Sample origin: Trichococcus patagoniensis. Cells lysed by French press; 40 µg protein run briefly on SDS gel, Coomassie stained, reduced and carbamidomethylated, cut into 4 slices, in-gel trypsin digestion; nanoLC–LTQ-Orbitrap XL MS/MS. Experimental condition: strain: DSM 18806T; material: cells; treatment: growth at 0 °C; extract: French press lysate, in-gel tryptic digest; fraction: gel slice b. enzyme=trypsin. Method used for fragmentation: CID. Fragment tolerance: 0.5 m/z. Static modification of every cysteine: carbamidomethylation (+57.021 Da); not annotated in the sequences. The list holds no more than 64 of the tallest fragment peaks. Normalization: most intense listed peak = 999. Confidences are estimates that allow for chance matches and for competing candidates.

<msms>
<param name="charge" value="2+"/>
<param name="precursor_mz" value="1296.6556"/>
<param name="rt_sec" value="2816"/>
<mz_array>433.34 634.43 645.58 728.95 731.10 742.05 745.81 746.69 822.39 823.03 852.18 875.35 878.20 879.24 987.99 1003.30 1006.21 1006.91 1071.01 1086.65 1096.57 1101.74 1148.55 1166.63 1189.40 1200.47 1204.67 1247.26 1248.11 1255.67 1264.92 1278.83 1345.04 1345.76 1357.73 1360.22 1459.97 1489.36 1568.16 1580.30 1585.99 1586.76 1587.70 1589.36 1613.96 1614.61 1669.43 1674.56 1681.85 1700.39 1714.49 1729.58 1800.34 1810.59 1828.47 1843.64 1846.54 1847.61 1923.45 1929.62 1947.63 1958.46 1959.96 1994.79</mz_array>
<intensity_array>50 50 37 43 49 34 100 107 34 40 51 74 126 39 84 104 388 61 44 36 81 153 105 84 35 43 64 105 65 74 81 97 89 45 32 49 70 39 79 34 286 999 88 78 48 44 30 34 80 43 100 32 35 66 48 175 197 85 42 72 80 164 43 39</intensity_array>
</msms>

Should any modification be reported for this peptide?
No modifications to list.

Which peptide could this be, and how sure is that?
IFELMDEQPELDEGTVTLVNATK [99%]

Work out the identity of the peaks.
1003.30: y10
1247.26: y12
1489.36: y14
1586.76: y15
1714.49: y16
1843.64: y17
1958.46: y18
1101.74: y20++
1166.63: y21++
878.20: b7
1006.21: b8
1589.36: b13
1846.54: b16
1947.63: b17
731.10: b6-H2O
987.99: b8-H2O
1729.58: b15-H2O
1828.47: b16-H2O
1929.62: b17-H2O
879.24: b7 13C
1248.11: y12 13C
1587.70: y15 13C
1847.61: b16 13C